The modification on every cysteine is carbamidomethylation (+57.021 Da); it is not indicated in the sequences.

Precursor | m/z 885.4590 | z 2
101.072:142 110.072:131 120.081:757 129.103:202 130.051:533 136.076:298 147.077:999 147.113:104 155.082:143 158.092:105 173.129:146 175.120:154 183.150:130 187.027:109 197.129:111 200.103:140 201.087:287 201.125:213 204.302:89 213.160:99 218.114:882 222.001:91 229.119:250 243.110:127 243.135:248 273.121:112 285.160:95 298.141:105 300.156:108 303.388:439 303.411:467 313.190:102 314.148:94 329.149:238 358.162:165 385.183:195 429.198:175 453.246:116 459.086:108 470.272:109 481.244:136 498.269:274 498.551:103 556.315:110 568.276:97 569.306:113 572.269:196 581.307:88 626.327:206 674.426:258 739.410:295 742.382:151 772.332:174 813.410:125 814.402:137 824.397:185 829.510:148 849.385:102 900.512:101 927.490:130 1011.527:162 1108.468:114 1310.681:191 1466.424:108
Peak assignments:
| m/z | ion |
|---|---|
| 101.072 | immonium Q |
| 130.051 | y1-17 |
| 147.077 | y1 |
| 200.103 | b3 |
| 201.087 | y2-17 |
| 218.114 | y2 |
| 243.110 | int(GGQ) |
| 273.121 | int(SGQ) |
| 300.156 | int(LAD) |
| 313.190 | int(QIA) |
| 314.148 | int(AGGQ) |
| 329.149 | y3-18 |
| 358.162 | int(DLE) |
| 385.183 | b5 |
| 429.198 | int(ADLE) |
| 470.272 | a6 |
| 481.244 | b6-17 |
| 498.269 | b6 |
| 569.306 | b7 |
| 626.327 | b8 |
| 739.410 | b9 |
| 1011.527 | b12 |
| 1310.681 | b15 |
Ranked matches:
  AAGGQIAGISGQLADLEAQ (confidence 99%)
Mass error: +4.5 ppm
Bond coverage: 10 of 18
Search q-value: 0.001
Peptide ends: one end was not made by the enzyme
Stretches of unproven order: A1-G3, G4-Q5, S10-Q12, L13-D15, L16-E17

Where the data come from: The sample was obtained from Drosophila melanogaster. Proteolysis: trypsin. Fragmentation technique: HCD.